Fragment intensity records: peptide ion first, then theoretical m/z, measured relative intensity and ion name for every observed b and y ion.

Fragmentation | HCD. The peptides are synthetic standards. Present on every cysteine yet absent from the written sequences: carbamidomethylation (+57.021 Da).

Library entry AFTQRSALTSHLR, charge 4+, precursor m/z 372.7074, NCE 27
175.12(358) "y1"
213.13(262) "y3(2+)"
219.11(185) "b2"
256.65(187) "y4(2+)"
288.20(330) "y2"
307.17(234) "y5(2+)"
363.72(162) "y6(2+)"
390.22(104) "y10(3+)"
423.91(1000) "y11(3+)"
425.26(368) "y3"
472.93(214) "y12(3+)"
488.76(64) "b9(2+)"
512.29(836) "y4"
520.80(87) "y9(2+)"
584.83(365) "y10(2+)"
613.34(837) "y5"
635.35(414) "y11(2+)"
691.35(128) "b6"
726.43(105) "y6"

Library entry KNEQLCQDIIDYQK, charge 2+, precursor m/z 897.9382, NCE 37
147.11(453) "y1"
243.15(285) "b2"
275.17(412) "y2"
372.19(174) "b3"
438.23(844) "y3"
500.25(135) "b4"
508.73(224) "b8(2+)"
553.26(905) "y4"
565.27(28) "b9(2+)"
613.33(392) "b5"
648.32(31) "y10(2+)"
666.35(502) "y5"
773.36(260) "b6"
779.43(307) "y6"
894.46(217) "y7"
901.42(183) "b7"
1016.45(1000) "b8"
1022.52(103) "y8"
1129.53(452) "b9"
1182.55(290) "y9"
1242.61(132) "b10"
1295.63(137) "y10"
1357.64(290) "b11"
1552.73(26) "y12"

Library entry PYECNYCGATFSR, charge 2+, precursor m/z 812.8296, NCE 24
261.12(396) "b2"
390.17(713) "b3"
510.27(217) "y4"
638.33(269) "y6"
798.36(1000) "y7"
961.42(671) "y8"
1075.46(327) "y9"
1235.49(416) "y10"
1364.54(884) "y11"

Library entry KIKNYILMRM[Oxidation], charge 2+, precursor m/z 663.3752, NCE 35
166.05(1000) "y1"
242.19(552) "b2"
322.15(91) "y2"
370.28(263) "b3"
453.19(231) "y3"
484.32(78) "b4"
542.79(511) "y8(2+)"
566.28(587) "y4"
599.33(198) "y9(2+)"
647.39(87) "b5"
679.36(563) "y5"
760.47(105) "b6"
842.43(668) "y6"
956.47(829) "y7"
1084.56(519) "y8"
1197.65(121) "y9"

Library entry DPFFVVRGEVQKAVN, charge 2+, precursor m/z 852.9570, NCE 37
133.06(407) "y1"
213.09(688) "b2"
232.13(181) "y2"
303.17(36) "y3"
360.16(1000) "b3"
394.22(44) "y7(2+)"
431.26(221) "y4"
507.22(378) "b4"
524.27(158) "b9(2+)"
559.32(44) "y5"
573.80(45) "b10(2+)"
606.29(232) "b5"
658.39(19) "y6"
701.88(35) "b12(2+)"
705.36(79) "b6"
737.40(570) "b13(2+)"
786.93(99) "b14(2+)"
787.43(114) "y7"
795.44(49) "y14(2+)"
844.45(43) "y8"
861.46(96) "b7"
918.48(27) "b8"
1000.55(64) "y9"
1047.53(577) "b9"
1099.62(102) "y10"
1146.59(404) "b10"
1198.69(96) "y11"
1274.65(527) "b11"
1345.76(103) "y12"
1402.75(91) "b12"
1473.78(25) "b13"
1492.83(34) "y13"

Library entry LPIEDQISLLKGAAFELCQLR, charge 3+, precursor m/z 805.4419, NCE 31
175.12(268) "y1"
211.14(757) "b2"
324.23(208) "b3"
416.26(66) "y3"
453.27(100) "b4"
568.30(123) "b5"
576.29(222) "y4"
646.84(505) "y11(2+)"
654.38(127) "b12(2+)"
689.38(334) "y5"
689.90(82) "b13(2+)"
696.36(260) "b6"
703.38(95) "y12(2+)"
803.44(441) "y14(2+)"
809.44(168) "b7"
818.42(333) "y6"
859.98(158) "y15(2+)"
863.47(97) "b16(2+)"
896.47(229) "b8"
924.01(217) "y16(2+)"
965.49(496) "y7"
981.53(450) "y17(2+)"
1009.56(218) "b9"
1036.52(407) "y8"
1046.05(922) "y18(2+)"
1102.59(611) "y19(2+)"
1107.56(295) "y9"
1151.12(367) "y20(2+)"
1164.58(1000) "y10"
1292.68(254) "y11"

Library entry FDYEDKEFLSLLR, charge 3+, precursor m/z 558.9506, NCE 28
175.12(45) "y1"
201.15(5) "y3(2+)"
244.66(16) "y4(2+)"
263.10(302) "b2"
288.20(80) "y2"
301.21(23) "y5(2+)"
374.74(7) "y6(2+)"
401.29(101) "y3"
426.17(27) "b3"
464.19(22) "b7(2+)"
488.32(591) "y4"
503.31(62) "y8(2+)"
537.72(21) "b8(2+)"
555.21(16) "b4"
560.82(158) "y9(2+)"
594.27(6) "b9(2+)"
601.40(213) "y5"
625.34(147) "y10(2+)"
637.78(7) "b10(2+)"
670.24(22) "b5"
706.87(1000) "y11(2+)"
748.47(151) "y6"
764.39(607) "y12(2+)"
798.33(18) "b6"
877.51(110) "y7"
927.37(89) "b7"
1005.61(16) "y8"
1074.44(114) "b8"
1120.64(32) "y9"
1187.53(9) "b9"
1249.68(7) "y10"
1274.56(4) "b10"

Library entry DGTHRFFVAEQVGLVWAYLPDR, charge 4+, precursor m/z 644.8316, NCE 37
175.12(516) "y1"
387.20(633) "y3"
431.20(155) "b7(2+)"
480.74(154) "b8(2+)"
500.28(327) "y4"
516.26(255) "b9(2+)"
580.78(518) "b10(2+)"
644.81(1000) "b11(2+)"
663.35(792) "y5"
694.34(128) "b12(2+)"
722.85(653) "b13(2+)"
734.38(692) "y6"
779.39(114) "b14(2+)"
920.46(479) "y7"
960.47(197) "b8"
1031.51(179) "b9"
1160.55(199) "b10"
1444.70(98) "b13"

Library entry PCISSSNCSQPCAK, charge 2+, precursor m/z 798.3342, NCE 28
258.09(1000) "b2"
371.17(425) "b3"
458.21(181) "b4"
475.23(951) "y4"
545.24(76) "b5"
690.32(100) "y6"
850.35(94) "y7"
964.40(135) "y8"
1051.43(145) "y9"
1121.44(176) "b10"
1138.46(242) "y10"
1225.49(728) "y11"
1338.58(461) "y12"
1498.61(153) "y13"

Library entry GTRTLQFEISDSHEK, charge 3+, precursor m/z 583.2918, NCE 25
147.11(167) "y1"
159.08(43) "b2"
207.11(71) "y3(2+)"
276.16(53) "y2"
329.19(118) "b6(2+)"
351.66(50) "y6(2+)"
402.72(166) "b7(2+)"
408.20(205) "y7(2+)"
467.24(328) "b8(2+)"
472.72(78) "y8(2+)"
500.25(127) "y4"
523.79(67) "b9(2+)"
529.31(155) "b5"
546.25(139) "y9(2+)"
567.30(51) "b10(2+)"
615.27(242) "y5"
657.37(565) "b6"
702.31(1000) "y6"
717.35(47) "y12(2+)"
736.86(49) "b13(2+)"
801.38(78) "b14(2+)"
804.44(255) "b7"
815.39(633) "y7"
933.48(470) "b8"
944.43(220) "y8"
1046.56(60) "b9"
1091.50(161) "y9"